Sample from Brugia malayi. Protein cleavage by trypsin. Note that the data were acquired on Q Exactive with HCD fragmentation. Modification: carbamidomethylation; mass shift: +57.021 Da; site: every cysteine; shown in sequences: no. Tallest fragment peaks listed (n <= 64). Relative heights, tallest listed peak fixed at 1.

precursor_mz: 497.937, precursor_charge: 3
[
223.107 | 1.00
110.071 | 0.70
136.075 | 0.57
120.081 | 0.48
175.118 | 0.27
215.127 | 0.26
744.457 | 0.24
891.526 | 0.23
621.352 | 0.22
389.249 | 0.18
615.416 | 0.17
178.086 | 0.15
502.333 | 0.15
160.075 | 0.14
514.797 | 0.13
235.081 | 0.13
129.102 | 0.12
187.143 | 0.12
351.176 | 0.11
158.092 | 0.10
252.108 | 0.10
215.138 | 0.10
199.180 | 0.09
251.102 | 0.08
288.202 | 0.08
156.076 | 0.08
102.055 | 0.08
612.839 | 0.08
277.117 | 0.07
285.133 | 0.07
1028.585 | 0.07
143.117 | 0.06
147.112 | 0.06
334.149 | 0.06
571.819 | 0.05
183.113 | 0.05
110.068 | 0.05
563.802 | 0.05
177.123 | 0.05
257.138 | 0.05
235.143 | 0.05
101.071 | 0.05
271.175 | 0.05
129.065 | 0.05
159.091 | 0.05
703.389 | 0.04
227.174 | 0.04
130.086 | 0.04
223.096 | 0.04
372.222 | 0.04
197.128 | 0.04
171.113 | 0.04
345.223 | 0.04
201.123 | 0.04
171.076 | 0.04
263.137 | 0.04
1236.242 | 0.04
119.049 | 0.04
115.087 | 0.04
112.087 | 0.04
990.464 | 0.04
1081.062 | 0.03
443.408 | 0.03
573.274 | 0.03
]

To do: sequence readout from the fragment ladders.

Precursor record: m/z 497.937 | charge 3+ | neutral mass 1490.789 Da.

y series, read from the C-terminus, beginning at water plus a proton (19.018):
y1 175.118: +156.100 = R
y2 288.202: +113.084 = L/I
y3 389.249: +101.047 = T
y4 502.333: +113.084 = L/I
y5 615.416: +113.083 = L/I
y6 744.457: +129.041 = E
y7 891.526: +147.069 = F
y8 1028.585: +137.059 = H
Last y ion to MH+: 463.21 = a gap, not read here

In the b series, reading runs from the N-terminus and begins at a proton (1.007):
b2 251.102: +250.095 = a gap, perhaps S + Y
b 990.464: +739.362 = a gap, not read here

b 251.102 plus y 1028.585 differs from the neutral mass plus two protons by 213.12 = a gap, perhaps G + R, or N + V

That gives <250.095><213.12>HFELLTLR; these steps do not settle the rest. L stands for leucine or isoleucine, which have the same mass.

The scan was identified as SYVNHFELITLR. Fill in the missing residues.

Gap 250.095 -> SY (250.095)
Gap 213.12 -> VN (213.111)
Calculated mass 1490.788 Da; observed 1490.789 Da.

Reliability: very high
Fragment assignments: Imm-E = 102.055; Imm-H = 110.071; Imm-R-17 = 112.087; Imm-F = 120.081; Imm-Y = 136.075; y1-17 = 158.092; y1 = 175.118; int. IT-28 = 187.143; int. IT-18 = 197.128; int. LI-28 = 199.180; int. IT = 215.138; a2 = 223.107; int. LI = 227.174; int. YV-28 = 235.143; b2 = 251.102; int. NH = 252.108; int. HF-28 = 257.138; int. YV = 263.137; y2-17 = 271.175; int. FE = 277.117; int. HF = 285.133; y2 = 288.202; int. VNH = 351.176; y3-17 = 372.222; y3 = 389.249; y4 = 502.333; y8^2 = 514.797; y9^2 = 571.819; y10-17^2 = 612.839; y5 = 615.416; y10^2 = 621.352; y6 = 744.457; y7 = 891.526; b8 = 990.464; y8 = 1028.585